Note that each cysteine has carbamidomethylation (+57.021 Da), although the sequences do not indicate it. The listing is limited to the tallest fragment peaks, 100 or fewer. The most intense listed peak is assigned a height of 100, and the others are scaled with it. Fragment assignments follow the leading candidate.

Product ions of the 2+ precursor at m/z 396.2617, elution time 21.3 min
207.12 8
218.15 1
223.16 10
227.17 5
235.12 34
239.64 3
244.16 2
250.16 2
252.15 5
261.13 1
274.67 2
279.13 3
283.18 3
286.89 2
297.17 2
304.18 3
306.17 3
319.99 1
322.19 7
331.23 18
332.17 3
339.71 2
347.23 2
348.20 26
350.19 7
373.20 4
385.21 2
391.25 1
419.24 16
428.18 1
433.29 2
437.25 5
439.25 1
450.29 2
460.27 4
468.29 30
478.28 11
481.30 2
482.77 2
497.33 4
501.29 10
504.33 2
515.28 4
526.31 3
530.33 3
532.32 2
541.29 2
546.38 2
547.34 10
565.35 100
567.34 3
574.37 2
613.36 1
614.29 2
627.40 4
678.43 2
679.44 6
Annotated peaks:
mz,ion
207.12,internal-PH-CO
218.15,y_2+
235.12,internal-PH
283.18,y_5++
322.19,internal-HLA
331.23,y_3+
348.20,internal-LPH
419.24,internal-PHLA
468.29,y_4+
546.38,a_5+
565.35,y_5+
574.37,b_5+
627.40,b_6-H2O+
678.43,y_6+
Sequences that fit: {"LLPHLAK": "very strong"}
Error: +3.0 ppm
Backbone bonds with an ion: 5 of 6
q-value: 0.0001
Precursor neutral mass: 790.509 Da
Order not fixed by the main ion series: A6-K7

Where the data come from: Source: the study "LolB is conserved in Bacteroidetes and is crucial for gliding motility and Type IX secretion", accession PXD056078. Sample origin: Flavobacterium johnsoniae. Digestion enzyme: trypsin. The peptides were measured on timsTOF Pro.